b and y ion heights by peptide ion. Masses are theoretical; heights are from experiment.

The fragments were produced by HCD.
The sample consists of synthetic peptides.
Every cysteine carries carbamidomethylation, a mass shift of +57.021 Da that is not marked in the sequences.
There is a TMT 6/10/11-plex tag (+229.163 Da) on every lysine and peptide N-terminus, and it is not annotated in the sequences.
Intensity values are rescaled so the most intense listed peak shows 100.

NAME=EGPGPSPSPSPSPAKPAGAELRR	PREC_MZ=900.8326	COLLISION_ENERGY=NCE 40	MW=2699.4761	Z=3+
Peak m/z & height & label \\
175.119 & 100 & y1 \\
331.220 & 23 & y2 \\
359.213 & 51 & b1 \\
416.234 & 40 & b2 \\
435.251 & 4 & y8^2 \\
444.304 & 10 & y3 \\
513.287 & 7 & b3 \\
570.308 & 39 & b4 \\
667.361 & 6 & b5 \\
697.925 & 10 & y11^2 \\
754.393 & 53 & b6 \\
772.442 & 4 & y7 \\
789.968 & 10 & y13^2 \\
869.495 & 23 & y8 \\
882.010 & 10 & y15^2 \\
916.501 & 16 & b15^2 \\
938.478 & 38 & b8 \\
965.028 & 6 & b16^2 \\
974.052 & 17 & y17^2 \\
1066.095 & 7 & y19^2 \\
1122.563 & 13 & b10 \\
1143.132 & 9 & y21^2 \\
1171.643 & 16 & y22^2 \\
1263.689 & 22 & b22^2 \\
1306.648 & 8 & b12 \\
1394.843 & 5 & y11 \\

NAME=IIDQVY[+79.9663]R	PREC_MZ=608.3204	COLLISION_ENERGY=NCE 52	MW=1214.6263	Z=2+
Peak m/z & height & label \\
175.119 & 100 & y1 \\
343.254 & 86 & b1 \\
418.149 & 12 & y2 \\
456.338 & 21 & b2 \\
517.217 & 8 & y3 \\
571.365 & 88 & b3 \\
645.276 & 6 & y4 \\
699.424 & 13 & b4 \\

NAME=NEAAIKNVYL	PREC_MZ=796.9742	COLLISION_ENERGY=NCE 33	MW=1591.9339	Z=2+
Peak m/z & height & label \\
295.165 & 3 & y2 \\
344.213 & 15 & b1 \\
473.256 & 22 & b2 \\
543.340 & 22 & b6^2 \\
544.293 & 14 & b3 \\
600.361 & 62 & b7^2 \\
615.330 & 18 & b4 \\
649.895 & 100 & b8^2 \\
728.414 & 15 & b5 \\
731.427 & 86 & b9^2 \\
865.534 & 14 & y5 \\
978.619 & 8 & y6 \\
1049.656 & 10 & y7 \\
1120.693 & 11 & y8 \\
1249.735 & 5 & y9 \\

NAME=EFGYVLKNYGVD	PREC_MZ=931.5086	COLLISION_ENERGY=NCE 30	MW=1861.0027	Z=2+
Peak m/z & height & label \\
359.213 & 69 & b1 \\
506.281 & 23 & b2 \\
563.303 & 20 & b3 \\
648.392 & 50 & b7^2 \\
705.413 & 54 & b8^2 \\
726.366 & 29 & b4 \\
786.945 & 54 & b9^2 \\
815.456 & 84 & b10^2 \\
825.434 & 36 & b5 \\
864.990 & 100 & b11^2 \\
924.499 & 26 & y6 \\
938.518 & 21 & b6 \\
1037.583 & 23 & y7 \\
1136.651 & 10 & y8 \\
1295.776 & 4 & b7 \\
1356.736 & 8 & y10 \\
1503.804 & 10 & y11 \\

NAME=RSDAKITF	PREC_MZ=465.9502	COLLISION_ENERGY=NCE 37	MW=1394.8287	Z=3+
Peak m/z & height & label \\
166.086 & 28 & y1 \\
193.639 & 6 & b1^2 \\
237.155 & 5 & b2^2 \\
267.134 & 23 & y2 \\
294.669 & 100 & b3^2 \\
369.242 & 4 & y4^2 \\
386.271 & 9 & b1 \\
473.303 & 15 & b2 \\
508.816 & 28 & b5^2 \\
565.358 & 8 & b6^2 \\
588.330 & 15 & b3 \\
659.367 & 17 & b4 \\
737.476 & 6 & y4 \\
808.513 & 21 & y5 \\
923.540 & 3 & y6 \\
1010.572 & 3 & y7 \\